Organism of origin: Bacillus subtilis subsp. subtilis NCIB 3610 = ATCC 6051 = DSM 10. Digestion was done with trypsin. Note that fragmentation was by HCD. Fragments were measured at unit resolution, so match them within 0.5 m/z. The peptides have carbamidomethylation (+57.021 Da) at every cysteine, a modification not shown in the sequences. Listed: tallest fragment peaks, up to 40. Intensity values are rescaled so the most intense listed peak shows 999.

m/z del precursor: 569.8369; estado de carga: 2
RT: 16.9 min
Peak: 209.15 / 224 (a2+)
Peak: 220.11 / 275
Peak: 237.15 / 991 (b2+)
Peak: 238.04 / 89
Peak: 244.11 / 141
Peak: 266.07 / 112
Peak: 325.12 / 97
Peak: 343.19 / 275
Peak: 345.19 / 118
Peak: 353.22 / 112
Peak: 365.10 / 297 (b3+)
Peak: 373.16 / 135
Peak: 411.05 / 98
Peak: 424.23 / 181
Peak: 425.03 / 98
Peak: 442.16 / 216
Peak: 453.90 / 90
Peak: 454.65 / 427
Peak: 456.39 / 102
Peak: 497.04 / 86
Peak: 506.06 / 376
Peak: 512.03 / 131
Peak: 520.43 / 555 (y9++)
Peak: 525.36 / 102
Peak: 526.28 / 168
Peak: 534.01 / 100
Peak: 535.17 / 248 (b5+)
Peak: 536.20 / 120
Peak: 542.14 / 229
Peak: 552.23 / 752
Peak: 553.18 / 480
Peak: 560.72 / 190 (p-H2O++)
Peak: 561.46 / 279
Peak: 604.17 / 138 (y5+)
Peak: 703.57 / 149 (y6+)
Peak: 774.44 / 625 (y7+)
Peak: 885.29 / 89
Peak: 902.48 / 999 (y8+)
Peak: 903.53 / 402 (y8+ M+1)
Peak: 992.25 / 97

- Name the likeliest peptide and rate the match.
  VHQAVTSLRK - 99%

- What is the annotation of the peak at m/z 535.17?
  m/z 535.17 corresponds to b5+, i.e. the first 5 residues (VHQAV), charge 1+.

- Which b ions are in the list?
  b2, b3 and b5.

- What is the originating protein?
  Uncharacterized EAL-domain containing protein YkuI (ykuI, O35014), residues 279 to 288.